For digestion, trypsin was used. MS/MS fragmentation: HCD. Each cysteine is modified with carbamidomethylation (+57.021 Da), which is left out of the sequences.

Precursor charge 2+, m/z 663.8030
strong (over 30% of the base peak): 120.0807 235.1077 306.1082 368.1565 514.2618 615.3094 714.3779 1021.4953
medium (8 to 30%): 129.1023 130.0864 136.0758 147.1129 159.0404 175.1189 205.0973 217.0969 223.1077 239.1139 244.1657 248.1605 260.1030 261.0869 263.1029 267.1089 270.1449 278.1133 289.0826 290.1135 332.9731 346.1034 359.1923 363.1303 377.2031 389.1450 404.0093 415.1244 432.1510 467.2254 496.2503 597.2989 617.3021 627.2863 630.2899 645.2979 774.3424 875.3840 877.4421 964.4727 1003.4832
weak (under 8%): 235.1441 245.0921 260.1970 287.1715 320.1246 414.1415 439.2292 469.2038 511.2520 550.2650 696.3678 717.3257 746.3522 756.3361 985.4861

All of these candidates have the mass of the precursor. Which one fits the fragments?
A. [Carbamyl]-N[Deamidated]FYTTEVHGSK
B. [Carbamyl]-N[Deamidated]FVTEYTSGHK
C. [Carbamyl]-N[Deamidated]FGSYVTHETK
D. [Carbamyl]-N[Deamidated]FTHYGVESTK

C, that is, [Carbamyl]-N[Deamidated]FGSYVTHETK. Per candidate, the matched b and y ions number 5 for A, 5 for B, 14 for C and 6 for D.

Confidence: almost certain
What each peak is: 120.0807 imm(F); 129.1023 y1-H2O; 130.0864 y1-NH3; 136.0758 imm(Y); 147.1129 y1; 159.0404 b1; 205.0973 internal FG; 239.1139 internal TH; 248.1605 y2; 267.1089 internal HE; 278.1133 a2; 289.0826 b2-NH3; 306.1082 b2; 346.1034 b3-NH3; 359.1923 y3-H2O; 363.1303 b3; 368.1565 internal THE; 377.2031 y3; 432.1510 b4-H2O; 439.2292 y7++; 467.2254 internal VTHE; 469.2038 internal THET; 496.2503 y4-H2O; 511.2520 y9++; 514.2618 y4; 597.2989 y5-H2O; 615.3094 y5; 696.3678 y6-H2O; 714.3779 y6; 877.4421 y7; 964.4727 y8; 1003.4832 y9-H2O; 1021.4953 y9